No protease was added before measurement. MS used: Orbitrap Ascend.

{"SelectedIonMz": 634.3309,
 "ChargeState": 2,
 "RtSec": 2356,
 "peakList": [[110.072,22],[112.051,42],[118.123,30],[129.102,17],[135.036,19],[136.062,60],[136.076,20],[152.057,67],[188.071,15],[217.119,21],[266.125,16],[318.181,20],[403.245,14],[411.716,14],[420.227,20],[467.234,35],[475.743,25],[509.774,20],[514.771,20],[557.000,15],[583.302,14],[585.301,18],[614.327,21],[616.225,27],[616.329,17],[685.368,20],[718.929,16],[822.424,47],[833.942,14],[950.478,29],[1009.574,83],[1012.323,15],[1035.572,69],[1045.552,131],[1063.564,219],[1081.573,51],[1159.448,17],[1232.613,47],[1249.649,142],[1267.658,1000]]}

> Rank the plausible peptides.
* EEARKAHQLW - confident

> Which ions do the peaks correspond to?
110.072: immonium H; 318.181: y2; 411.716: b7++; 467.234: b8-NH3++; 475.743: b8++; 583.302: y4; 614.327: b5; 685.368: b6; 822.424: b7; 950.478: b8; 1009.574: y8; 1035.572: a9; 1045.552: b9-H2O; 1063.564: b9; 1267.658: precursor

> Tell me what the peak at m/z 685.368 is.
The identity of the m/z 685.368 peak is b6: the first 6 residues (EEARKA), charge 1+.